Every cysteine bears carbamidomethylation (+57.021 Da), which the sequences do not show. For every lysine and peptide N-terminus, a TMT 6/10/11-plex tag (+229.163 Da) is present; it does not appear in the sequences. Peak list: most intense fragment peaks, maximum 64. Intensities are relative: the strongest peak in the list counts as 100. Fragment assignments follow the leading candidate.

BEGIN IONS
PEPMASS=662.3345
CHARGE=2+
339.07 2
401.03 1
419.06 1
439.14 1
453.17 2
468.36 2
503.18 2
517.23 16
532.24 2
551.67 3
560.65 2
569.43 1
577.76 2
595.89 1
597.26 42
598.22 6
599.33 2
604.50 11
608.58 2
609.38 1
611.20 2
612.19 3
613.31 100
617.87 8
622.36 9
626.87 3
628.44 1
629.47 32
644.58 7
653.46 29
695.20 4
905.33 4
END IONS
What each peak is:
629.47 y(6)
695.20 b(3) +RQT[+79.9663]
905.33 b(5) +PL
517.23 b(6)^2 +Q
617.87 b(8)^2 +SN
612.19 y(6)-17
597.26 b(3)-98
613.31 precursor-98^2
653.46 precursor-18^2
598.22 b(3)-98 M+1
Proposed peptides:
#1 RQT[+79.9663]PLQSNA, 99%
PTMs: phosphorylation on T3
Monoisotopic mass: 1322.6547 Da
Backbone bonds with an ion: 4 of 8
Protein: General negative regulator of transcription subunit 1 (CDC39, P25655)
Location: 2100-2108
Protein's organism: Saccharomyces cerevisiae

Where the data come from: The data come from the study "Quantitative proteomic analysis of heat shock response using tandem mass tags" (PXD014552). Species of origin: Saccharomyces cerevisiae. Experimental condition: run type: fraction series; method: TMT 2-plex, multinotch SPS-MS3, Orbitrap Fusion; fraction: fraction 7. Fragment tolerance: 0.5 m/z.